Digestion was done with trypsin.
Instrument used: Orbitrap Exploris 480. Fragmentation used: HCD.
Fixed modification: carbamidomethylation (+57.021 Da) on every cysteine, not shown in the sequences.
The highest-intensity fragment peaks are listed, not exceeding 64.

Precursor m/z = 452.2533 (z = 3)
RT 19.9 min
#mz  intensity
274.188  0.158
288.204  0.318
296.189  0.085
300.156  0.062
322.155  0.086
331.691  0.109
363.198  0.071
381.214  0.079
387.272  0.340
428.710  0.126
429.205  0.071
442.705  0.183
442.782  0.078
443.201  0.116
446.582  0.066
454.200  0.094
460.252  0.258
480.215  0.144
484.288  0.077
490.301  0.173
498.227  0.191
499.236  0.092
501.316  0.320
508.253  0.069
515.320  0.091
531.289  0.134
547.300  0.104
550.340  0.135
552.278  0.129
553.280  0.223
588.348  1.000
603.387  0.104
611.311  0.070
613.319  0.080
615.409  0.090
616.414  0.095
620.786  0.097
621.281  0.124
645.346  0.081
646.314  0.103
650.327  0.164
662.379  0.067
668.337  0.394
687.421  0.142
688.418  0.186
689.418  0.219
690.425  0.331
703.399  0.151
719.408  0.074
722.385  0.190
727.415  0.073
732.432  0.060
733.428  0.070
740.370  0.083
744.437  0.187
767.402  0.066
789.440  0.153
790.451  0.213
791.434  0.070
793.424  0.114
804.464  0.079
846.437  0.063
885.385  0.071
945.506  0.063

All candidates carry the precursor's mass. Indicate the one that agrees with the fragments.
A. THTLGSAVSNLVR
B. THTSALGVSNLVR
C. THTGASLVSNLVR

B, which is THTSALGVSNLVR.

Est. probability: 0.99
Ion assignments: y2 = 274.188, b3-H2O = 322.155, y3 = 387.272, p-NH3+++ = 446.582, y4-NH3 = 484.288, b5 = 498.227, y4 = 501.316, y5 = 588.348, b6 = 611.311, b7-H2O = 650.327, b7 = 668.337, y6 = 687.421, y7-NH3 = 727.415, y7 = 744.437, b8 = 767.402